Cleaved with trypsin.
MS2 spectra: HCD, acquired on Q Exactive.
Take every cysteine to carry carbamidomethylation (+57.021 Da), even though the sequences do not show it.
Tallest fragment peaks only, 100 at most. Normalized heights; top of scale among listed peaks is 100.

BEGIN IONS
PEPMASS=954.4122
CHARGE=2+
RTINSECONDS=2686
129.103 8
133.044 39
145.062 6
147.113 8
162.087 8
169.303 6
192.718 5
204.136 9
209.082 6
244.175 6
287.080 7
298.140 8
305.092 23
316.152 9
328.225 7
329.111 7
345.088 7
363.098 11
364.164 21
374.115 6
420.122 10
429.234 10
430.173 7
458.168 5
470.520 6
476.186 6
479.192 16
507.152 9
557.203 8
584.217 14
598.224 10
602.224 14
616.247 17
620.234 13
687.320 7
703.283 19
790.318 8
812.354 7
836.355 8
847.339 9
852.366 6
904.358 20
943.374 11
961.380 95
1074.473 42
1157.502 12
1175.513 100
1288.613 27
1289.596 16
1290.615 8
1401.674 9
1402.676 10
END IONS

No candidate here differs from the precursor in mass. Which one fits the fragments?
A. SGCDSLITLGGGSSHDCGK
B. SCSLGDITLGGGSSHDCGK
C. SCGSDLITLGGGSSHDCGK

Candidate A. Per candidate, the matched b and y ions number 19 for A, 14 for B and 17 for C.

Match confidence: 99%
Annotation:
129.10	y1-H2O
133.04	C(cam) immonium
145.06	b2
147.11	y1
204.14	y2
287.08	b3-H2O
298.14	internal-DSL-H2O
305.09	b3
316.15	internal-DSL
328.23	internal-LIT
345.09	internal-CDS-H2O
363.10	internal-CDS
364.16	y3
420.12	b4
429.23	internal-DSLI
479.19	y4
507.15	b5
602.22	b6-H2O
616.25	y5
620.23	b6
703.28	y6
790.32	y7
847.34	y8
904.36	y9
943.37	y10-H2O
961.38	y10
1074.47	y11
1157.50	y12-H2O
1175.51	y12
1288.61	y13
1401.67	y14
1402.68	y14 isotope